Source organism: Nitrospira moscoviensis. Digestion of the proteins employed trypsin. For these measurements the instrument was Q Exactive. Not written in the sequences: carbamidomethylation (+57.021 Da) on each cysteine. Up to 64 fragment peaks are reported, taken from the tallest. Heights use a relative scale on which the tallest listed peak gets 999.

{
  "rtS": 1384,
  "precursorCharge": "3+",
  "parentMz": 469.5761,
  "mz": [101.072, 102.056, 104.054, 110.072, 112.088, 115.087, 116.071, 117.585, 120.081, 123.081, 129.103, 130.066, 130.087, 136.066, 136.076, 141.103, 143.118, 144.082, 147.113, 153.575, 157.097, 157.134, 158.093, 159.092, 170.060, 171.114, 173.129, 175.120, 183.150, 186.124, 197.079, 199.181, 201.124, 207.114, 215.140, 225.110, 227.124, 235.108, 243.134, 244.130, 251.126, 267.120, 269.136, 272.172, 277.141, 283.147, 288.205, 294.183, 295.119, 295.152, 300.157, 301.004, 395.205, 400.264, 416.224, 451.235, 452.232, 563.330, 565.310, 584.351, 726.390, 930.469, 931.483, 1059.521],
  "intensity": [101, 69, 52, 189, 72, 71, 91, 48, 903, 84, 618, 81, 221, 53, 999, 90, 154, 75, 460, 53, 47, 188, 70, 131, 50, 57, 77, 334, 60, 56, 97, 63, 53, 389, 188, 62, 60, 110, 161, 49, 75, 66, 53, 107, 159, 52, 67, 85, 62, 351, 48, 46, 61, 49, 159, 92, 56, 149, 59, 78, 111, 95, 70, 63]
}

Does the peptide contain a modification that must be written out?
No reportable modification.

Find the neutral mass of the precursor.
From (m/z − 1.00728) × 3 we get 1405.706 Da.

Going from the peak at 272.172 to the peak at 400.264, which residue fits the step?
The two peaks differ by 128.092; this matches lysine (K), residue mass 128.095.

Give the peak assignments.
175.120 y1 +R
272.172 y2 +P
400.264 y3 +K
563.330 y4 +Y
726.390 y5 +Y
930.469 y7 +GF
1059.521 y8 +E
235.108 b2 +AY
158.093 y1-NH3
207.114 a2
300.157 LEG internal
102.056 immonium E
112.088 immonium R-NH3
120.081 immonium F
136.076 immonium Y

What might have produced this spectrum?
AYLEGFYYKPR
Confidence: high, 99%

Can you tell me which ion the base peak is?
Ion immonium Y is the peak at m/z 136.076: the immonium ion of tyrosine.